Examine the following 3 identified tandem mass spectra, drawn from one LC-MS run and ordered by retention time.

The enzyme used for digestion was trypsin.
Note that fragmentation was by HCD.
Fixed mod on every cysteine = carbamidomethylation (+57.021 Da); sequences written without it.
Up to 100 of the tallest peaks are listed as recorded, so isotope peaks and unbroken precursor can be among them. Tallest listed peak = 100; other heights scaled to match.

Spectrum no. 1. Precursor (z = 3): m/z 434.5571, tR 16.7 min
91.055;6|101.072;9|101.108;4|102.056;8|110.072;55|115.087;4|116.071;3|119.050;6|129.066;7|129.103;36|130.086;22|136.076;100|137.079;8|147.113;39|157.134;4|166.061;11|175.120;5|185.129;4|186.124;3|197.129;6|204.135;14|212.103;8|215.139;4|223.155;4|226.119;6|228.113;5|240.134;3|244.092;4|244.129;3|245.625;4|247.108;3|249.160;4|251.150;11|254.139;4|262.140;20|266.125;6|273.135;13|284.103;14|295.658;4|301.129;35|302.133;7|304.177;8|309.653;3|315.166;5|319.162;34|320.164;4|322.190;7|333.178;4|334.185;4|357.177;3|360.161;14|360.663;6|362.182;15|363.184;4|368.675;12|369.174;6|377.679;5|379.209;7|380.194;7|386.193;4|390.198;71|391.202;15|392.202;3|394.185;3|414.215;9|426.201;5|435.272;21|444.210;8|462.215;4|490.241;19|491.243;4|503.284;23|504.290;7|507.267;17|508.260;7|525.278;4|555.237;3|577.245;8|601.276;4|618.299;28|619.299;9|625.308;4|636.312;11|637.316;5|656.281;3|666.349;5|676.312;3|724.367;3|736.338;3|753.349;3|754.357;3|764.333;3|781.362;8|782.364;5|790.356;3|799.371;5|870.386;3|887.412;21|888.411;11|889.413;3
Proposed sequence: ELHQQYLAGDK
ID confidence: 99%
Could also be: n/a
Fragment annotation: 147.113 y(1), 262.140 y(2), 319.162 y(3), 390.198 y(4), 503.284 y(5), 666.349 y(6), 380.194 b(3), 636.312 b(5), 799.371 b(6), 129.103 y(1)-H2O, 130.086 y(1)-NH3, 244.129 y(2)-H2O, 362.182 b(3)-H2O, 490.241 b(4)-H2O, 245.625 b(4)-H2O 2+, 618.299 b(5)-H2O, 309.653 b(5)-H2O 2+, 781.362 b(6)-H2O, 102.056 a(1), 215.139 a(2), 129.066 int AG, 157.134 int LA-CO, 185.129 int LA, 223.155 int LH-CO, 244.092 int AGD, 251.150 int LH, 266.125 int HQ, 357.177 int LAGD, 379.209 int LHQ, 394.185 int HQQ, 507.267 int LHQQ, 101.072 immonium Q, 101.108 immonium K, 110.072 immonium H, 136.076 immonium Y, 137.079 immonium Y isotope, 320.164 y(3) isotope, 363.184 b(3)-H2O isotope, 391.202 y(4) isotope, 392.202 y(4) 2nd isotope, 491.243 b(4)-H2O isotope, 504.290 y(5) isotope, 619.299 b(5)-H2O isotope, 637.316 b(5) isotope, 782.364 b(6)-H2O isotope

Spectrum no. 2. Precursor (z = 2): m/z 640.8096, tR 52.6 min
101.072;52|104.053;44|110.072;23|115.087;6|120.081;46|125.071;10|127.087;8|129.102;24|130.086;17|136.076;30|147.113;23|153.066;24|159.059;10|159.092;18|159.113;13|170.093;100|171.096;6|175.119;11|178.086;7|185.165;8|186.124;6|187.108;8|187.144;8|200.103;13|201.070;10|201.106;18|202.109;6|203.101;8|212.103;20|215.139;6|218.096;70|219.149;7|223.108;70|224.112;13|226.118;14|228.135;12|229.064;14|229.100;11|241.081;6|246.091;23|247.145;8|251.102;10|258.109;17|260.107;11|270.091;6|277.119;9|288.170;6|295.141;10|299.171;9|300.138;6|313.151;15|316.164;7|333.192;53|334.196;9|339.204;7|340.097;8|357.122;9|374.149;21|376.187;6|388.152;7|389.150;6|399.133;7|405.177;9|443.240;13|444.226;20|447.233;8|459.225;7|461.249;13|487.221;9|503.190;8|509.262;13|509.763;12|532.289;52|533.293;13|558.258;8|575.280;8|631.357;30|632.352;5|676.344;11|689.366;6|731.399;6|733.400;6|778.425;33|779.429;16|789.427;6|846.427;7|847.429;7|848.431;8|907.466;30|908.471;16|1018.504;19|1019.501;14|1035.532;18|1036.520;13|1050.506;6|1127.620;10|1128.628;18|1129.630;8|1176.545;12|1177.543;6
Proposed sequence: NMQEFVAQWK
ID confidence: 99%
Could also be: n/a
Fragment annotation: 147.113 y(1), 333.192 y(2), 461.249 y(3), 532.289 y(4), 631.357 y(5), 778.425 y(6), 907.466 y(7), 1035.532 y(8), 246.091 b(2), 374.149 b(3), 503.190 b(4), 129.102 y(1)-H2O, 130.086 y(1)-NH3, 316.164 y(2)-NH3, 443.240 y(3)-H2O, 444.226 y(3)-NH3, 1018.504 y(8)-NH3, 509.262 y(8)-H2O 2+, 575.280 y(9)-NH3 2+, 229.064 b(2)-NH3, 357.122 b(3)-NH3, 218.096 a(2), 299.171 int VAQ, 376.187 int EFV, 389.150 int MQE, 405.177 int QEF, 101.072 immonium Q, 104.053 immonium M, 120.081 immonium F, 159.092 immonium W, 334.196 y(2) isotope, 509.763 y(8)-H2O 2+ isotope, 533.293 y(4) isotope, 779.429 y(6) isotope, 908.471 y(7) isotope, 1019.501 y(8)-NH3 isotope

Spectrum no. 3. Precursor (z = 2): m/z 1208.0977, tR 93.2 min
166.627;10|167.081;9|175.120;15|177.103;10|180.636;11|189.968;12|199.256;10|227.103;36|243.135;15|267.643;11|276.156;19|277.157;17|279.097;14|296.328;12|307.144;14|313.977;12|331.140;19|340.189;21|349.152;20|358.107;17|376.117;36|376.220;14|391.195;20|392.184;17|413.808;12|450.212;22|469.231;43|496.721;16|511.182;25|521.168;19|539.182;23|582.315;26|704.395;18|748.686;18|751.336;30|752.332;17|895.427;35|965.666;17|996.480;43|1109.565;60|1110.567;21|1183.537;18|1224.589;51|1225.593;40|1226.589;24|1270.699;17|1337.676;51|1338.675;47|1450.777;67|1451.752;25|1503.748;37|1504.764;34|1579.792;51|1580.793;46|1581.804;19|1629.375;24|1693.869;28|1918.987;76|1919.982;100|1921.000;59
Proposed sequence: GFGSFPELEILDLTYNNLSER selected as M+1
ID confidence: 99%
Could also be: n/a
Fragment annotation: 175.120 y(1), 391.195 y(3), 895.427 y(7), 996.480 y(8), 1109.565 y(9), 1224.589 y(10), 1337.676 y(11), 1579.792 y(13), 1918.987 y(16), 349.152 b(4), 331.140 b(4)-H2O, 177.103 a(2), 340.189 int PEL, 469.231 int PELE, 582.315 int PELEI, 1110.567 y(9) isotope, 1225.593 y(10) isotope, 1226.589 y(10) 2nd isotope, 1338.675 y(11) isotope, 1580.793 y(13) isotope, 1581.804 y(13) 2nd isotope, 1919.982 y(16) isotope, 1921.000 y(16) 2nd isotope